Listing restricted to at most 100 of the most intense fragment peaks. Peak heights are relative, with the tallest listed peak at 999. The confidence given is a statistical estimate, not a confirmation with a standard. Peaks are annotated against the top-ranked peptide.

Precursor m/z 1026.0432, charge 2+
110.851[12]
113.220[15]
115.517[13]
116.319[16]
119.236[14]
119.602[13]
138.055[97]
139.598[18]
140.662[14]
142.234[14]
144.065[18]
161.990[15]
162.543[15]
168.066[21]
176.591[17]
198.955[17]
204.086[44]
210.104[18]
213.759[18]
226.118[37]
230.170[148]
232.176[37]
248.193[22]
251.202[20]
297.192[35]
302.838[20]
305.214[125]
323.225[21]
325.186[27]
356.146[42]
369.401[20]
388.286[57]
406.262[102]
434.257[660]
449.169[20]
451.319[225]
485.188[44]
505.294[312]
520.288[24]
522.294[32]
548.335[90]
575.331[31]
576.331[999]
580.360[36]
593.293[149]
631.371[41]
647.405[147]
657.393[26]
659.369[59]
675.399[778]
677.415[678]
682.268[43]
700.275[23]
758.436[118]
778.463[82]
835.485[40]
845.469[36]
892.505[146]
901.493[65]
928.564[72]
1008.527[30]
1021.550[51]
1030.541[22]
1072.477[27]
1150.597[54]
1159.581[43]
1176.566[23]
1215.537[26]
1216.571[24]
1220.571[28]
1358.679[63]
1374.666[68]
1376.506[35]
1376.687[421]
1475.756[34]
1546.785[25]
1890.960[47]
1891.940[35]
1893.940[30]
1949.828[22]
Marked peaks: y1 +K[TMTpro] at 451.319, y2 +E at 580.360, y3 +P at 677.415, y4 +T at 778.463, y5 +G at 835.485, y6 +G at 892.505, y7 +E at 1021.550, y8 +E at 1150.597, y10 +PE at 1376.687, y11 +V at 1475.756, y12 +A at 1546.785, b1 +[TMTpro]-E at 434.257, b2 +A at 505.294, b3 +A at 576.331, b4 +V at 675.399, b6 +PE at 901.493, b7 +E at 1030.541, b8 +E at 1159.581, b11 +GGT at 1374.666, y10-H2O at 1358.679, b4-H2O at 657.393, a1 at 406.262, a3 at 548.335, a4 at 647.405, PEE internal at 356.146, PEEE internal at 485.188, whole tag at 305.214
Match: [TMTpro]-EAAVPEEEGGTPEK[TMTpro] (0.99)
Modifications: a TMTpro tag on the N-terminus and a TMTpro tag on K14 | Molecular formula: C76[13C]14H145N17[15N]4O32 | Mass error: +0.1 ppm | Matched intensity: 75% | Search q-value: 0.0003 | Order not shown by the fragments: P5-E6

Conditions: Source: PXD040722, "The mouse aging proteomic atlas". Species: Mus musculus. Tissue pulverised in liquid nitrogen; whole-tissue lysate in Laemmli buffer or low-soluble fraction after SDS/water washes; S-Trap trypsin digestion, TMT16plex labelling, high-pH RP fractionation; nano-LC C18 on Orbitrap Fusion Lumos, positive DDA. The sample: strain: C57BL/6J; genotype: wild type; mixed in run: ages 6, 15, 24 and 30 months. The digesting enzyme was trypsin. Tandem mass spectra were obtained on Orbitrap Fusion Lumos.